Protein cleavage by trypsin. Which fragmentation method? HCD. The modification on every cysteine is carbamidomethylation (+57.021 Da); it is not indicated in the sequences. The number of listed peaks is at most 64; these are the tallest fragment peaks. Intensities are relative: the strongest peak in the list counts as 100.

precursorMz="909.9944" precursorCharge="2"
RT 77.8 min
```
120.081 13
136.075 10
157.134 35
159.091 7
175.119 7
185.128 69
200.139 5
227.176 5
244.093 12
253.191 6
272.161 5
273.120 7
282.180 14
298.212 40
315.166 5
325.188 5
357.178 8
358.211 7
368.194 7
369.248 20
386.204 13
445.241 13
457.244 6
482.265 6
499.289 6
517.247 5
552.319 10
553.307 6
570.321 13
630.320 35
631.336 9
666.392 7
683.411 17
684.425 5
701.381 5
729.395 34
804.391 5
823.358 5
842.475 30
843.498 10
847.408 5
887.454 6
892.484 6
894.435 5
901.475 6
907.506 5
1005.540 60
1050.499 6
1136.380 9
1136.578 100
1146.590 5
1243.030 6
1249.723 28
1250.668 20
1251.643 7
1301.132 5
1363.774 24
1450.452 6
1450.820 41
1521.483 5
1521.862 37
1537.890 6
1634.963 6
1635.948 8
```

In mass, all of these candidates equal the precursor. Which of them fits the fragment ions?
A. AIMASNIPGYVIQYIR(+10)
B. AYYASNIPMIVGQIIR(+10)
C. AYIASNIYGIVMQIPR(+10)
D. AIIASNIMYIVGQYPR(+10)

The answer is AIIASNIMYIVGQYPR(+10), option D. Matched b and y ions per candidate: 3 for A, 2 for B, 2 for C and 12 for D.

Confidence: 99%
Explained peaks:
* 136.075 = immonium Y
* 157.134 = a2
* 185.128 = b2
* 227.176 = int. II
* 272.161 = int. IAS
* 273.120 = int. ASN
* 282.180 = y2
* 298.212 = b3
* 315.166 = int. SNI
* 369.248 = b4
* 386.204 = int. IASN
* 445.241 = y3
* 552.319 = b6-H2O
* 553.307 = b6-NH3
* 570.321 = b6
* 630.320 = y5
* 666.392 = b7-NH3
* 683.411 = b7
* 684.425 = b7 iso1
* 729.395 = y6
* 842.475 = y7
* 901.475 = p-NH3++
* 1005.540 = y8
* 1136.578 = y9